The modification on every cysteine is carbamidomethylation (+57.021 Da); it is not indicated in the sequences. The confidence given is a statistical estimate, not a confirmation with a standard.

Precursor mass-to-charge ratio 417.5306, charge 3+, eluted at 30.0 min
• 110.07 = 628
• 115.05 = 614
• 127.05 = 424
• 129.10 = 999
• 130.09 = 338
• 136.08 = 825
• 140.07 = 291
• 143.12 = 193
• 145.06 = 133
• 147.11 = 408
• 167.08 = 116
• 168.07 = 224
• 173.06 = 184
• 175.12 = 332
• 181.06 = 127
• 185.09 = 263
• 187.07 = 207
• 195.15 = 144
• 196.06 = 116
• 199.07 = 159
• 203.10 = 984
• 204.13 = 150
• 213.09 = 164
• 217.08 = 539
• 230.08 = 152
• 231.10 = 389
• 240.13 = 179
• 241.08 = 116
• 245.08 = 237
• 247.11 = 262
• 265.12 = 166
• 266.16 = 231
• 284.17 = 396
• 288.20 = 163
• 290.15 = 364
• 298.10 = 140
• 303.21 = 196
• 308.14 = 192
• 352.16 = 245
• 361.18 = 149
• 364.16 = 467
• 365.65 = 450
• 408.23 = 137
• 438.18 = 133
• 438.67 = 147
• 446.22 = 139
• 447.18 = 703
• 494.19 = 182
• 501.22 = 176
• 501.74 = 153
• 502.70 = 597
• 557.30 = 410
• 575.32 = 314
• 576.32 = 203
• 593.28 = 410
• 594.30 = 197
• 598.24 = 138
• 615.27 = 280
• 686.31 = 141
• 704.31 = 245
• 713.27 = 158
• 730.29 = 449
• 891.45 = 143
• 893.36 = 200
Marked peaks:
- 147.11: y1 +K
- 284.17: y2 +H
- 593.28: y5 +GHD
- 361.18: y6++ +Q
- 891.45: y8 +GL
- 446.22: y8++
- 231.10: b2 +TE
- 129.10: y1-H2O
- 130.09: y1-NH3
- 266.16: y2-H2O
- 704.31: y6-NH3
- 352.16: y6-H2O++
- 501.74: y9-H2O++
- 213.09: b2-H2O
- 203.10: a2
- 110.07: imm(H)
Best match: TEEGLQGHDHK 0.99
Modifications: none
Molecular formula: C51H79N17O20
Calculated monoisotopic mass: 1249.5687 Da
Error: +1.0 ppm
Matched intensity: 32%
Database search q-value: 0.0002
Precursor neutral mass: 1249.570 Da
Order taken from the database: T1-E2, G4-L5, G7-D9
Likely co-fragmented peptide: GGDEYDNHCGK [z=3] - b2 115.05, y2 204.13, b3 230.08, y3 364.16, y4 501.22, y5 615.27, y6 730.29, y7 893.36

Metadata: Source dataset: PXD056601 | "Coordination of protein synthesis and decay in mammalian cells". Sample species: Mus musculus. Protease: trypsin. MS/MS on Orbitrap Exploris 480, fragmentation by HCD.